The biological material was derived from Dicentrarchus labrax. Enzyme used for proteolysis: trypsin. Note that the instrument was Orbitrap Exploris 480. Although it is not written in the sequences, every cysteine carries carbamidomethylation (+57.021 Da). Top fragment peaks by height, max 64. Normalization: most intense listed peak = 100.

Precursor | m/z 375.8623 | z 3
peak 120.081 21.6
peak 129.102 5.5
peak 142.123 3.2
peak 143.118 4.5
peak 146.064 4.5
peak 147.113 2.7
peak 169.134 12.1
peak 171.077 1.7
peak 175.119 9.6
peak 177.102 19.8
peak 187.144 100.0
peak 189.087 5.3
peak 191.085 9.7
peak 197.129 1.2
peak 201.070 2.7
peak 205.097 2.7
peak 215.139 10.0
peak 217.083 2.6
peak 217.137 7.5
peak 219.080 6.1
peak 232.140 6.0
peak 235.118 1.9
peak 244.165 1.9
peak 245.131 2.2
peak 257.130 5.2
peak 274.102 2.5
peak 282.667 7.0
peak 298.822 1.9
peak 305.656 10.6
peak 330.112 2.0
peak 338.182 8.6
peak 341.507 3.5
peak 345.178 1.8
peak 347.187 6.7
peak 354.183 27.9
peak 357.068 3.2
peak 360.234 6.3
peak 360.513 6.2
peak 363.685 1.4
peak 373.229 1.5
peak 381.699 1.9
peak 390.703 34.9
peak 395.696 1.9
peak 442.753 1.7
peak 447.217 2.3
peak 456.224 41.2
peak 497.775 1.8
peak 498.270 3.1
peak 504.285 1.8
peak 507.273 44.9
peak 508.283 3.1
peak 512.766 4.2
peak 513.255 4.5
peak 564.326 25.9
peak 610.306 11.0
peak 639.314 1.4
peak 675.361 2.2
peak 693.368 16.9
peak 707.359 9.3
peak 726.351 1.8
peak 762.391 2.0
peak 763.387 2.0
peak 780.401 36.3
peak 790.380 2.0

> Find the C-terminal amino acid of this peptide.
It is arginine (R).

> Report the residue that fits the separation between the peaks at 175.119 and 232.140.
Difference 57.021, in line with glycine (G) (residue mass 57.021).

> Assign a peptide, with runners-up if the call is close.
TLMSEGFKGR
Probability: 0.99

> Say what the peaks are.
imm F (120.081) | y_1 (175.119) | int GF-CO (177.102) | a_2 (187.144) | int SE-CO (189.087) | int MS-CO (191.085) | b_2-H2O (197.129) | int MS-H2O (201.070) | int GF (205.097) | b_2 (215.139) | int SE (217.083) | int LM-CO (217.137) | int MS (219.080) | y_2 (232.140) | int LM (245.131) | int SEG (274.102) | y_5²⁺ (282.667) | y_6-H2O²⁺ (338.182) | y_6²⁺ (347.187) | y_3 (360.234) | y_7-H2O²⁺ (381.699) | y_7²⁺ (390.703) | y_8-H2O²⁺ (447.217) | y_8²⁺ (456.224) | y_9²⁺ (512.766) | y_5 (564.326) | y_6-H2O (675.361) | y_6 (693.368) | y_7-H2O (762.391) | y_7 (780.401)

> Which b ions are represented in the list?
b2.

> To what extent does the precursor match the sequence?
Theory gives m/z 375.8622; the error is then +0.2 ppm.

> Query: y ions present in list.
y1, y2, y3, y5, y6, y7, y8 and y9.

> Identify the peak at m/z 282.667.
Ion: y_5²⁺. m/z: 282.667. Corresponds to the last 5 residues (GFKGR), charge 2+.